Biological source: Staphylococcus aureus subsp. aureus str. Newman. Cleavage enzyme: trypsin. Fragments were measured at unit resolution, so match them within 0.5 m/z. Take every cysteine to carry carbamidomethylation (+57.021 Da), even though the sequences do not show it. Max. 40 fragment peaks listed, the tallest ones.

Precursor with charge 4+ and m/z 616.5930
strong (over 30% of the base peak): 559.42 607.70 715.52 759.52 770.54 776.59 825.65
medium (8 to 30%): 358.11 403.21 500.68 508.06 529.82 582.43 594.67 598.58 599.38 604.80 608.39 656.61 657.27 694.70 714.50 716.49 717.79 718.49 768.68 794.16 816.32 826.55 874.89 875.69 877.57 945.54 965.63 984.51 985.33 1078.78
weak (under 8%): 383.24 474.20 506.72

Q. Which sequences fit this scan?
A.
1. K(+8.01)MDLPNGIHSLGYTNVPVK(+8.01)LDK(+8.01), 99%

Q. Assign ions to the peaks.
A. b9 2+ 508.06 | y14 3+ 529.82 | b11 2+ 607.70 | y19 3+ or b19 3+ 694.70 | y6 715.52 | y6 isotope 716.49 | b13 2+ 717.79 | b14-H2O 2+ 759.52 | b14 2+ 768.68 | b21 3+ 770.54 | y21 3+ 776.59 | y14 2+ 794.16 | b15 2+ 825.65 | b16 2+ 874.89 | b8 877.57 | y18 2+ 984.51

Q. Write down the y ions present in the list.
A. y6, y14, y18 and y21.

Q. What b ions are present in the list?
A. b8, b9, b11, b13, b14, b15, b16 and b21.